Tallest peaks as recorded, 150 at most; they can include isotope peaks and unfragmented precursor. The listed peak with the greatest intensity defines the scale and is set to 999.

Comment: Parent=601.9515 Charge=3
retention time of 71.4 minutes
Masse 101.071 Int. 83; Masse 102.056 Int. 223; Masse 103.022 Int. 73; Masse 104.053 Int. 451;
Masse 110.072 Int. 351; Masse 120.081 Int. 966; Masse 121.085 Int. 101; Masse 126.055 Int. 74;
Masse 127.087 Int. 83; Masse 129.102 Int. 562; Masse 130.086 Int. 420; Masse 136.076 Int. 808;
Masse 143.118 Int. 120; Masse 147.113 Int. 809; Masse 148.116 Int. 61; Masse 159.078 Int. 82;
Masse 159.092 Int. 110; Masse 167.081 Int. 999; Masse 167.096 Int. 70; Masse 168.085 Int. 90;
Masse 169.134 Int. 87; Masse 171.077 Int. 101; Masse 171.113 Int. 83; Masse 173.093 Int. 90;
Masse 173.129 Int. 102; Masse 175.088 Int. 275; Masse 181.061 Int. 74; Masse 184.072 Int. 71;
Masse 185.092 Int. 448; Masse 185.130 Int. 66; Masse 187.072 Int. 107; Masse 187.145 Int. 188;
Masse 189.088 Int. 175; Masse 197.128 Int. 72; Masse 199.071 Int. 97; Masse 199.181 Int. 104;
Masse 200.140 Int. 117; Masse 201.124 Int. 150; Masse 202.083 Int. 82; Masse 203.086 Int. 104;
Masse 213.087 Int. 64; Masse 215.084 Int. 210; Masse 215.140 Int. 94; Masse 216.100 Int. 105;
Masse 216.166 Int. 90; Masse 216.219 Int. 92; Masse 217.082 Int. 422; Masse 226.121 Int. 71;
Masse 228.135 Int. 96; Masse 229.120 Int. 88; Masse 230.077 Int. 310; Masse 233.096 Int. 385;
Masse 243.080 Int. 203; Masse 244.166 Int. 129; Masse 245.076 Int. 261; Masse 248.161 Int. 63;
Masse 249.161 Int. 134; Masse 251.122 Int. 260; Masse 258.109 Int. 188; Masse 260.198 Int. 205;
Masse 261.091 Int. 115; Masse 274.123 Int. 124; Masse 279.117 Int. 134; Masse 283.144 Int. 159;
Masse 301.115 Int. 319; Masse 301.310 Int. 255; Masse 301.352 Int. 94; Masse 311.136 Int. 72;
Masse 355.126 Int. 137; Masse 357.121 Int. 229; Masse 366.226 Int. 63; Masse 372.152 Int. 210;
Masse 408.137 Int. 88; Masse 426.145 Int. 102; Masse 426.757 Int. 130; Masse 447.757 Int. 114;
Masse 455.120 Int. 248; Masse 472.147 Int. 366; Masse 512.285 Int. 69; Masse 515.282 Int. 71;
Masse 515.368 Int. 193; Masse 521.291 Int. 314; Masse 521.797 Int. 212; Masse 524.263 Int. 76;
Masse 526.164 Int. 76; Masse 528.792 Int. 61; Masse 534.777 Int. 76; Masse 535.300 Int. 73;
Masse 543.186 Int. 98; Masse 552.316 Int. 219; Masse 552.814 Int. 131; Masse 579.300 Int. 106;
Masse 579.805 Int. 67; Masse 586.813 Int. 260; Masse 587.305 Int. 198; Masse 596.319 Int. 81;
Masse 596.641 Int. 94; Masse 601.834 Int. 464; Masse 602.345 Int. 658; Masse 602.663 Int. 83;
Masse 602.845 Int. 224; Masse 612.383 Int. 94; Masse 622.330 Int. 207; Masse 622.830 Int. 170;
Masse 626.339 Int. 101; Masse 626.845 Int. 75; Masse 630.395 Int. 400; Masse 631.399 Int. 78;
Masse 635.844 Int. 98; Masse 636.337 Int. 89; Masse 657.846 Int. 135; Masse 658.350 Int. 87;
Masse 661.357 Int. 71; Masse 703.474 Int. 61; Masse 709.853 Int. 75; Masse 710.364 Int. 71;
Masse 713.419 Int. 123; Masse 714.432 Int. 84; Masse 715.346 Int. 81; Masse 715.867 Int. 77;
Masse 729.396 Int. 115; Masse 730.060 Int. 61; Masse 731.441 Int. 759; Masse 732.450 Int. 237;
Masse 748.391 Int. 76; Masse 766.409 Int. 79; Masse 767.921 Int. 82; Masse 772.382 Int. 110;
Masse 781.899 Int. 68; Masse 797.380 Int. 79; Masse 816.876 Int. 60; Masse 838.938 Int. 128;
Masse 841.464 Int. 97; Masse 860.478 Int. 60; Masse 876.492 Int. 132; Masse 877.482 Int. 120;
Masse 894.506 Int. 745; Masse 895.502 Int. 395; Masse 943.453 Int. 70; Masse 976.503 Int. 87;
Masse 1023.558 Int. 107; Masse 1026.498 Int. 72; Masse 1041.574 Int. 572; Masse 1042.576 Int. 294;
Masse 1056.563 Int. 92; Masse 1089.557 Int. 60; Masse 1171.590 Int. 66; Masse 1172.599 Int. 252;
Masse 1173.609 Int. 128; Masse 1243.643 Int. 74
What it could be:
#1 EMNDAAMFYTN[Deamidated]RVLK, very strong
Modifications: deamidation on N11
Precursor error: -0.3 ppm
Matched intensity: 54%
Bonds covered: 11 of 14
Stretches of unproven order: E1-M2, N3-D4, R12-V13
What each peak is: 102.06 is a1, 104.05 is immonium M, 120.08 is immonium F, 121.09 is immonium F M+1, 129.10 is y1-H2O, 130.09 is y1-NH3, 136.08 is immonium Y, 147.11 is y1, 148.12 is y1 M+1, 159.08 is internal DA-CO, 187.07 is internal DA, 189.09 is internal TN[Deamidated]-CO, 199.07 is internal TN[Deamidated]-H2O, 202.08 is internal ND-CO, 203.09 is internal AM, 217.08 is internal TN[Deamidated], 230.08 is internal ND, 233.10 is a2, 243.08 is b2-H2O, 251.12 is internal MF-CO, 258.11 is internal DAA, 260.20 is y2, 261.09 is b2, 274.12 is internal AAM, 279.12 is internal MF, 301.12 is internal NDA, 357.12 is b3-H2O, 366.23 is y6^2, 372.15 is internal NDAA, 447.76 is y7^2, 472.15 is b4-H2O, 512.29 is y8-H2O^2, 515.37 is y4, 521.29 is y8^2, 521.80 is y8^2 M+1, 543.19 is b5-H2O, 586.81 is y9^2, 622.33 is y10^2, 622.83 is y10^2 M+1, 630.40 is y5, 631.40 is y5 M+1, 657.85 is y11^2, 658.35 is y11^2 M+1, 731.44 is y6, 732.45 is y6 M+1, 772.38 is y13^2, 876.49 is y7-H2O, 877.48 is y7-NH3, 894.51 is y7, 895.50 is y7 M+1, 1023.56 is y8-H2O, 1041.57 is y8, 1042.58 is y8 M+1, 1243.64 is y10

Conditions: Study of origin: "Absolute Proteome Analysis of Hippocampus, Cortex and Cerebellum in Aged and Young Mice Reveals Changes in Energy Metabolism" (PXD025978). The origin of the sample is Mus musculus. Sample details: strain: C57BL/10J; extract: SDS lysate, MED FASP LysC and trypsin digest. Digestion of the proteins employed trypsin. The instrument in this experiment was Q Exactive HF; ions were fragmented by HCD.